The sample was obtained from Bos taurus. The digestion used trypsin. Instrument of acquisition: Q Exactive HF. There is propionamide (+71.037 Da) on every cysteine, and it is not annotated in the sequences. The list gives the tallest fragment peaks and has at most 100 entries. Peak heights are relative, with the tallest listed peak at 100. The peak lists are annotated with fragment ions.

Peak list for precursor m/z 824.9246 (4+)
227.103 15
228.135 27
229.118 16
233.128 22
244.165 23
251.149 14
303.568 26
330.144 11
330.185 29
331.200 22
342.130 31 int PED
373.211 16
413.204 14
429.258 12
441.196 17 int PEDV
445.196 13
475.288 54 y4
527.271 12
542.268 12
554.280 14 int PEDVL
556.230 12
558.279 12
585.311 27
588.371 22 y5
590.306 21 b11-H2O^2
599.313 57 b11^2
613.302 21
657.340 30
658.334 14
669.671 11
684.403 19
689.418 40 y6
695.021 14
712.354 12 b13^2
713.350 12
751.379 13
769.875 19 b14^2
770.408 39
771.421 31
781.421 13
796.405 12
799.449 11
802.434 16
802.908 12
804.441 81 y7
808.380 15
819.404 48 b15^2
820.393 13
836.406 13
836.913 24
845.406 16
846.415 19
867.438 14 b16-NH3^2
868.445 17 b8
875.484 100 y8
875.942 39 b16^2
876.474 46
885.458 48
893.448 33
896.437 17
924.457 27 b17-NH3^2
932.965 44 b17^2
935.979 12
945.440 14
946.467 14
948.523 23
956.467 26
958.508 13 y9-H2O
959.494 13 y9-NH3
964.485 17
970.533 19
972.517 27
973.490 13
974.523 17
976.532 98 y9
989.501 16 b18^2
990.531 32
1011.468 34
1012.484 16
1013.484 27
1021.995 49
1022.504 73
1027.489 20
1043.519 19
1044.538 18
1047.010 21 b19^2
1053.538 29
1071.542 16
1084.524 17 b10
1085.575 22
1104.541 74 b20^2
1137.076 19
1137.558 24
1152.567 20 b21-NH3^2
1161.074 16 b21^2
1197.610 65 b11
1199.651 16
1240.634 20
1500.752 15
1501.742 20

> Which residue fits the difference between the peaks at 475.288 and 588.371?
The residue matching the gap of 113.083 is leucine or isoleucine (L/I), residue mass 113.084.

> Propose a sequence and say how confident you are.
KKEPVGNDESIPEDVLNLDDLTADTLTNLK (confidence 0.99)

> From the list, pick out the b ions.
b8, b10, b11, b13, b14, b15, b16, b17, b18, b19, b20 and b21.

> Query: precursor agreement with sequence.
The m/z should be 824.9241 in theory, so the error is +0.7 ppm.